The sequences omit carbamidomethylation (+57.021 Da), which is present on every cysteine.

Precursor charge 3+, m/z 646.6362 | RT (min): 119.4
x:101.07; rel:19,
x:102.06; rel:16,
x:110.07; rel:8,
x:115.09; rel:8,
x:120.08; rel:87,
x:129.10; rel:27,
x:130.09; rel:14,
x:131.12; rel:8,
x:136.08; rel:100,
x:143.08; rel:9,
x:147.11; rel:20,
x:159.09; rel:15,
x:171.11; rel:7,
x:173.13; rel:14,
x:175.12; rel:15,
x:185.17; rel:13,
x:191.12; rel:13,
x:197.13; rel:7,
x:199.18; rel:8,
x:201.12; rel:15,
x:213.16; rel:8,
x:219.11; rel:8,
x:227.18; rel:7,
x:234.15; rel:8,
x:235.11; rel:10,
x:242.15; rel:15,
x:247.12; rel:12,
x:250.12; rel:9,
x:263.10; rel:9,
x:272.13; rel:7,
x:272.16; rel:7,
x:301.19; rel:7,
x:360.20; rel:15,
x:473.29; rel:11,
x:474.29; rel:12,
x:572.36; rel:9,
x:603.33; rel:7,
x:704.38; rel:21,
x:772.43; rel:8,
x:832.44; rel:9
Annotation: 101.07 is immonium Q, 102.06 is immonium E, 120.08 is immonium F, 136.08 is immonium Y, 159.09 is immonium W, 175.12 is y1, 235.11 is a2, 263.10 is b2, 474.29 is y3, 603.33 is y4, 704.38 is y5, 832.44 is y6
Potential peptides:
1. FDQQFYNYQTELWR (prob. 0.90)
Modified residues: none
Formula: C91H120N22O26
Calculated mass: 1936.8744 Da
Explained intensity: 52%
Cleavages seen: 6 of 13
Protein's organism: Candida albicans
Precursor neutral mass: 1936.887 Da
Residues the ladder does not order: F1-D2, Q3-Y8, L12-W13

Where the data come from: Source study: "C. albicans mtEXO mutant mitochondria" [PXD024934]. In terms of species, the sample is from Candida albicans. Sample details: material: isolated mitochondria; extract: FASP trypsin digest. The sample was digested using trypsin. Instrument = LTQ Orbitrap Elite; fragmentation = HCD.